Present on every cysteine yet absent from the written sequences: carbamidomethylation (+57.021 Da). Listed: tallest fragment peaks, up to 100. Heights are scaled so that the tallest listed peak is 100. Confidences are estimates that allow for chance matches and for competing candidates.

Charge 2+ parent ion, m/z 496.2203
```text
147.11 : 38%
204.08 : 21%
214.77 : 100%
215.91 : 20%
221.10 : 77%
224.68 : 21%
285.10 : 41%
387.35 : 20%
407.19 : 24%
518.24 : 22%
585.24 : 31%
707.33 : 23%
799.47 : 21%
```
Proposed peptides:
1) M(ox)HTAQMEK (90%)
Calculated monoisotopic mass: 990.4263 Da; Error: -0.2 ppm; Source protein: Small ribosomal subunit protein bS1 (rpsA, P9WH43); Residues the ladder does not order: M1-H2, T3-Q5, M6-E7
Ion assignments: 147.11 -> y1+, 221.10 -> b2-CH4SO+, 285.10 -> b2+, 407.19 -> y3+, 585.24 -> b5+, 707.33 -> y6+

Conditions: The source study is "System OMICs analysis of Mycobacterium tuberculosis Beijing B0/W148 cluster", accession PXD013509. Species sampled: Mycobacterium tuberculosis. The protein sample was treated with trypsin for digestion. Measured on Q Exactive.